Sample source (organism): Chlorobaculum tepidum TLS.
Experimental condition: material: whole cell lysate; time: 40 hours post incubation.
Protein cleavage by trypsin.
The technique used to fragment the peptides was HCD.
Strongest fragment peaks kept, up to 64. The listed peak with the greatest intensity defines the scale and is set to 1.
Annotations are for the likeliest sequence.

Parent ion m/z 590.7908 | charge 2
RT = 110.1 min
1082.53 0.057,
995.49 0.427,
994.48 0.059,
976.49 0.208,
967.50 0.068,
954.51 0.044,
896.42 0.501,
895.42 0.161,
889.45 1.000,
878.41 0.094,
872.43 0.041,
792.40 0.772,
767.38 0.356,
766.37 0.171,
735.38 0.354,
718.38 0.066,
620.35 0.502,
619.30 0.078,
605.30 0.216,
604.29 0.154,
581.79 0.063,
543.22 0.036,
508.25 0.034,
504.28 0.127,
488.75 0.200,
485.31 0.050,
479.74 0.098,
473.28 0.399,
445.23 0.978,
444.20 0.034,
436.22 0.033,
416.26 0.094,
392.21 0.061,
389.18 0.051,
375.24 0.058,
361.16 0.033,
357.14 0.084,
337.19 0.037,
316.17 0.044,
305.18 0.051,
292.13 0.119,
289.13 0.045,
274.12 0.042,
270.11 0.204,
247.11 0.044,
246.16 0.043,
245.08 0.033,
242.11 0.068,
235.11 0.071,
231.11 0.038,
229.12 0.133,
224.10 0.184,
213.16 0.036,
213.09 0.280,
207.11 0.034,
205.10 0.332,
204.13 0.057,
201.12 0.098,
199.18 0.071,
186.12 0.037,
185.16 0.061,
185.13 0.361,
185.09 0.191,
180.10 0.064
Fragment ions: 246.16: y2 +AR, 416.26: y4 +GI, 473.28: y5 +G, 620.35: y6 +F, 735.38: y7 +D, 792.40: y8 +G, 889.45: y9 +P, 445.23: y9²⁺, 976.49: y10 +S, 488.75: y10²⁺, 205.10: b2 +GF, 292.13: b3 +S, 389.18: b4 +P, 872.43: y9-NH3, 436.22: y9-H2O²⁺, 479.74: y10-H2O²⁺, 274.12: b3-H2O, 543.22: b6-H2O, 581.79: prec-H2O²⁺, 185.09: internal SP, 207.11: internal FS-CO, 224.10: internal SPG-H2O, 235.11: internal FS, 242.11: internal SPG, 270.11: internal PGD, 357.14: internal SPGD
Best candidate: GFSPGDFGGIAR
Posterior probability: 99%
Theoretical neutral mass: 1179.5673 Da; Explained intensity: 59%; Bond coverage: 8 of 11; Protein's organism: Chlorobaculum tepidum; Order taken from the database: G1-F2, G9-I10, A11-R12
Likely interfering peptide: ALVEFDESIR/2 at m/z 589.81, with 185.13: b2, 375.24: y3, 504.28: y4, 619.30: y5, 766.37: y6, 895.42: y7, 994.48: y8